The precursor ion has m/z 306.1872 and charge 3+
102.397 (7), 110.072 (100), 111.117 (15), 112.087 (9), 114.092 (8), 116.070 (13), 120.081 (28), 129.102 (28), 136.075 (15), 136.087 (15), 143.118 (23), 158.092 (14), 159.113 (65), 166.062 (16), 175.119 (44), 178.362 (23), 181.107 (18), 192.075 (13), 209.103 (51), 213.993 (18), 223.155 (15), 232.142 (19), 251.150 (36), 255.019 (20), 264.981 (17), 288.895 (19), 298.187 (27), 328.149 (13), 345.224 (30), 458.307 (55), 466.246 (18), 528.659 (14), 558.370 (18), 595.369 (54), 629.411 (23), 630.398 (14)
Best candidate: IAHHLIGR (confident, 99%)
Mods: none | Chemical formula: C41H69N15O9 | Calculated monoisotopic mass: 915.5403 Da | Mass error: -0.5 ppm | Intensity explained: 38% | Bond coverage: 5 of 7 | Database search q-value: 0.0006 | Species: Vibrio cholerae
Assigned peaks: 110.072 is Imm-H, 458.307 is y4+, 595.369 is y5+, 175.119 is y1+, 345.224 is y3+, 298.187 is y5++, 232.142 is y2+, 158.092 is y1-NH3+, 112.087 is Imm-R-NH3

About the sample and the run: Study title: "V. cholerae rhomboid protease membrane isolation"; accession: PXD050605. Species of origin: Vibrio cholerae O1 biovar El Tor str. N16961. Membrane fractions of Vibrio cholerae wild type, a glpG deletion mutant and an rssP insertion mutant were compared by label-free proteomics. The aim was to find proteins that need the rhomboid proteases GlpG or RssP for membrane localization. Cells lysed by French Press, membranes pelleted by ultracentrifugation, SDS-PAGE gel cut into 10 bands, in-gel trypsin digestion, nanoLC-MS/MS on Orbitrap Fusion Lumos, data-dependent acquisition. Experimental condition: strain: N16961; material: membrane fraction; fraction: gel band 10. The enzyme used for digestion was trypsin. Spectra were acquired on Orbitrap Fusion Lumos.